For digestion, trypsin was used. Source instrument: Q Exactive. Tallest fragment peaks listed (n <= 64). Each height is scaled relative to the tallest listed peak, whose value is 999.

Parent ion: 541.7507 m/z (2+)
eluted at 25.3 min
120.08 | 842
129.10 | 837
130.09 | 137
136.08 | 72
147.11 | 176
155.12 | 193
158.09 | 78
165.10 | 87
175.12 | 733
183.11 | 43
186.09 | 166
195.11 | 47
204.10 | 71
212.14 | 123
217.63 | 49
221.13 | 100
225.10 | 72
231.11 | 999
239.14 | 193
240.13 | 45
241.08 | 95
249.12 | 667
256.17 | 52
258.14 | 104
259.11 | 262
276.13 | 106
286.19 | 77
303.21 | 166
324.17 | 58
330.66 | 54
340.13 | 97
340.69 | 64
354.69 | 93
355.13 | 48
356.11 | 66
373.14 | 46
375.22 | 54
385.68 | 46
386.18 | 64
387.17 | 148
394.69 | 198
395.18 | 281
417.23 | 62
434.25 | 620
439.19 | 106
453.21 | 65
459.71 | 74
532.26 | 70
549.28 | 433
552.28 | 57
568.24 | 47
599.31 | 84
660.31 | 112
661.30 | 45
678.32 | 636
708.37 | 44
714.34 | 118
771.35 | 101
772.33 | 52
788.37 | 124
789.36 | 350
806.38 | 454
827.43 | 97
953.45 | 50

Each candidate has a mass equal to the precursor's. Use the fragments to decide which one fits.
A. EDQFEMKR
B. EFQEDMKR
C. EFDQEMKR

Which one? B, EFQEDMKR. Matching the b and y ions to the spectrum gives 5 for A, 7 for B and 5 for C.

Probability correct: 0.99
Fragment ions: {"imm. F": 120.08, "y1-NH3": 158.09, "y1": 175.12, "a2": 249.12, "b2-H2O": 259.11, "y2-NH3": 286.19, "y2": 303.21, "y5-H2O++": 330.66, "internal-QED-H2O": 355.13, "internal-QED": 373.14, "b3-H2O": 387.17, "y6-H2O++": 394.69, "y6-NH3++": 395.18, "y3-NH3": 417.23, "y3": 434.25, "y4-NH3": 532.26, "y4": 549.28, "y5-H2O": 660.31, "y5-NH3": 661.30, "y5": 678.32, "y6-H2O": 788.37, "y6-NH3": 789.36, "y6": 806.38, "y7": 953.45}